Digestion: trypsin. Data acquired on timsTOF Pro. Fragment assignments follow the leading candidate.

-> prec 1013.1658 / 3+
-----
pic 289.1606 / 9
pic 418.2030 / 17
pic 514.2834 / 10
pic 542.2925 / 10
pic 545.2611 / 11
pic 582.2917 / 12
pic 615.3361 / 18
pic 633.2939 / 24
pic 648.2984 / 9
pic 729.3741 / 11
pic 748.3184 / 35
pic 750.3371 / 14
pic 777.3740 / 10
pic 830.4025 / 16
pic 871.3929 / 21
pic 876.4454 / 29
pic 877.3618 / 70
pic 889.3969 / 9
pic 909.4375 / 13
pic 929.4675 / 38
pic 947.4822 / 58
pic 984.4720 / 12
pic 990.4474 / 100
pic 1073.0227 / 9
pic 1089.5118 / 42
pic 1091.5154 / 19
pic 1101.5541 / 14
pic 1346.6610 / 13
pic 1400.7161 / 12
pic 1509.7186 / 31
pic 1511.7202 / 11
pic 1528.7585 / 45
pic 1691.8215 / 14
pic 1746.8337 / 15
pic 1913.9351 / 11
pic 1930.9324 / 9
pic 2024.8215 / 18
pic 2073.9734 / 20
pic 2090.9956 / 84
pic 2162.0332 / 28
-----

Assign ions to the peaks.
289.1606 y2 +NR | 418.2030 y3 +E | 633.2939 y5 +SQ | 748.3184 y6 +D | 877.3618 y7 +E | 990.4474 y8 +L | 1089.5118 y9 +V | 545.2611 y9++ | 1346.6610 y12 +GSI | 1509.7186 y13 +Y | 2090.9956 y18 | 2162.0332 y19 +A | 514.2834 b5 | 615.3361 b6 +T | 729.3741 b7 +N | 876.4454 b8 +F | 947.4822 b9 +A | 1400.7161 b13 | 1528.7585 b14 +Q | 1691.8215 b15 +Y | 2073.9734 y18-NH3 | 929.4675 b9-H2O | 1511.7202 b14-NH3 | 1930.9324 b18-H2O

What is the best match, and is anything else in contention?
VVTVDTNFAPLDQQYGSIVLEDSQENR (very strong, 99%)